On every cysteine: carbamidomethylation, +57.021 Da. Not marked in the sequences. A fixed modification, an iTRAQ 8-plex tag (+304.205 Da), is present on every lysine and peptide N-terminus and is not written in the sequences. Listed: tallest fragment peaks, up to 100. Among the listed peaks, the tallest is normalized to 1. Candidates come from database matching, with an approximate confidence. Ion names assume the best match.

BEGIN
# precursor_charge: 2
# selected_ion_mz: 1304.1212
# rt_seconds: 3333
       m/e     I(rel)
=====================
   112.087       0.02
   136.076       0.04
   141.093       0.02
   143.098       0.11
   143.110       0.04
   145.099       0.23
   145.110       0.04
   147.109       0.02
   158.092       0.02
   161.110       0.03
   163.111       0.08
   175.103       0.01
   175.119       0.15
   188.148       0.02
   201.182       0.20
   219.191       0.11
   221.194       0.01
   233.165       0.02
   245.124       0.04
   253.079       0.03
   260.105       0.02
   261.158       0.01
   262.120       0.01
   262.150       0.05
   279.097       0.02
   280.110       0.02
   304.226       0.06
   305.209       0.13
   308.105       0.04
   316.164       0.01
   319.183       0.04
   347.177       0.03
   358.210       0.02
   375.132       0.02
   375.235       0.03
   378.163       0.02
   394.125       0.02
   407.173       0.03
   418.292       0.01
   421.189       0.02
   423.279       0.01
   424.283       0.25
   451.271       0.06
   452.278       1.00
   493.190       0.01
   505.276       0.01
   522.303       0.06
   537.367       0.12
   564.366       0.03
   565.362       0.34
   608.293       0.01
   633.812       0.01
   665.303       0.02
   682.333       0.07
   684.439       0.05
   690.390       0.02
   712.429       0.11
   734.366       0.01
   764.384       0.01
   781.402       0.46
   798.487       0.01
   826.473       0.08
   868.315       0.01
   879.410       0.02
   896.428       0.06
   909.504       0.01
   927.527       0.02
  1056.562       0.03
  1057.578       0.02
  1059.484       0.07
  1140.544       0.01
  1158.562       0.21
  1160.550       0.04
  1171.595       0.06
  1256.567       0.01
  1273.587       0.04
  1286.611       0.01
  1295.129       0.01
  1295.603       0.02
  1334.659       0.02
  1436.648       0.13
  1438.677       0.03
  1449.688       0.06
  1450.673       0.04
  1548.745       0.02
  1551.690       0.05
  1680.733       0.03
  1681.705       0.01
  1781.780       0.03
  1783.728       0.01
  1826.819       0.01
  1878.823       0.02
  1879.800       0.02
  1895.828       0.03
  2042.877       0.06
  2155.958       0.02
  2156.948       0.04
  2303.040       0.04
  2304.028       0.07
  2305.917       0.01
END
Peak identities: 175.12 y(1) +R, 262.15 y(2) +S, 375.24 y(3) +I, 522.30 y(4) +F, 682.33 y(5) +C, 781.40 y(6) +V, 896.43 y(7) +D, 1059.48 y(8) +Y, 1158.56 y(9) +V, 1273.59 y(10) +D, 1436.65 y(11) +Y, 1551.69 y(12) +D, 1680.73 y(13) +E, 1781.78 y(14) +T, 1895.83 y(15) +N, 2042.88 y(16) +F, 2155.96 y(17) +I, 452.28 b(1) +F, 565.36 b(2) +I, 712.43 b(3) +F, 826.47 b(4) +N, 927.53 b(5) +T, 1056.56 b(6) +E, 1171.60 b(7) +D, 1334.66 b(8) +Y, 1449.69 b(9) +D, 1548.75 b(10) +V, 1826.82 b(12) +YD, 158.09 y(1)-NH3, 245.12 y(2)-NH3, 358.21 y(3)-NH3, 505.28 y(4)-NH3, 665.30 y(5)-NH3, 764.38 y(6)-NH3, 879.41 y(7)-NH3, 1140.54 y(9)-H2O, 1256.57 y(10)-NH3, 909.50 b(5)-H2O, 424.28 a(1), 537.37 a(2), 684.44 a(3), 1295.13 precursor-H2O^2, 1295.60 precursor-NH3^2, 233.17 internal IF-CO, 260.11 internal VC, 261.16 internal IF, 262.12 internal FN, 279.10 internal DY, 280.11 internal CF-CO, 308.11 internal CF, 375.13 internal DVC, 378.16 internal YDV, 394.13 internal DYD, 407.17 internal VCF, 421.19 internal CFI, 493.19 internal DYDV, 112.09 Imm-R-NH3, 136.08 Imm-Y, 2156.95 y(17) 13C
Peptide: FIFNTEDYDVYDVCFISR, 99%
PTMs: only the fixed ones
Elemental formula: C113[13C]7H171N26[15N]O36S
Theoretical neutral mass: 2606.2306 Da
Error: -1.1 ppm
Intensity explained: 71%
Bonds covered: 17 of 17
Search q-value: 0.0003
Protein match: Transmembrane emp24 domain-containing protein (C7M84_005609, A0A3R7M9P9)
Protein positions: 80-97

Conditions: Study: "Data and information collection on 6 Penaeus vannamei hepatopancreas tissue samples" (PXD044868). This one is from Penaeus vannamei. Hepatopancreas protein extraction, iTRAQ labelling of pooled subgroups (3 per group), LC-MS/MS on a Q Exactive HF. The enzyme used for digestion was trypsin. The mass spectrometer used for acquisition was Q Exactive HF.